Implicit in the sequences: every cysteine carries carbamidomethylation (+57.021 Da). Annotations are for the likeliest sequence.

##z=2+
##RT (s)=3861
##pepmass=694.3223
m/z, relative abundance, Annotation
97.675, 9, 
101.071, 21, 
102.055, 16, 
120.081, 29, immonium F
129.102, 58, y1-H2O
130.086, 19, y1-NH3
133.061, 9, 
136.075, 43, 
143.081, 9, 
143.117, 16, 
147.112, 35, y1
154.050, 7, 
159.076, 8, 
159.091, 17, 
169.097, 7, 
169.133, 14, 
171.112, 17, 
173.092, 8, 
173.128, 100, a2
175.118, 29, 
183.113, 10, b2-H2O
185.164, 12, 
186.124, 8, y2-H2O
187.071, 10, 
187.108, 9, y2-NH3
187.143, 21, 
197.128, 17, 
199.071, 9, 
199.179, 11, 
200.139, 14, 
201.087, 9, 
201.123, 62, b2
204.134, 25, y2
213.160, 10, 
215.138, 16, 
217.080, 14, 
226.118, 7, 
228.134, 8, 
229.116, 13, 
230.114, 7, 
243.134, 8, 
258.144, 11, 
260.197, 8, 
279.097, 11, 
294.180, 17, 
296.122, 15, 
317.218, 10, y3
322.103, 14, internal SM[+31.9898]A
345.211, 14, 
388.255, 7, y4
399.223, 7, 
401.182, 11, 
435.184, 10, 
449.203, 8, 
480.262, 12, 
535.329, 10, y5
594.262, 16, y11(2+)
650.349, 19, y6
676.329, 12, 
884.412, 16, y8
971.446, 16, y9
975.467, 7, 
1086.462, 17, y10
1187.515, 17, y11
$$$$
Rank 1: TVTDSM[+31.9898]ADFALGK
P(correct): 85%
Competing matches: -
Monoisotopic mass: 1386.6337 Da
Share of listed intensity explained: 47%
Backbone bonds with an ion: 10 of 12
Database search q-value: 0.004

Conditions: The proteins underwent trypsin digestion. Instrument: Q Exactive Plus, HCD.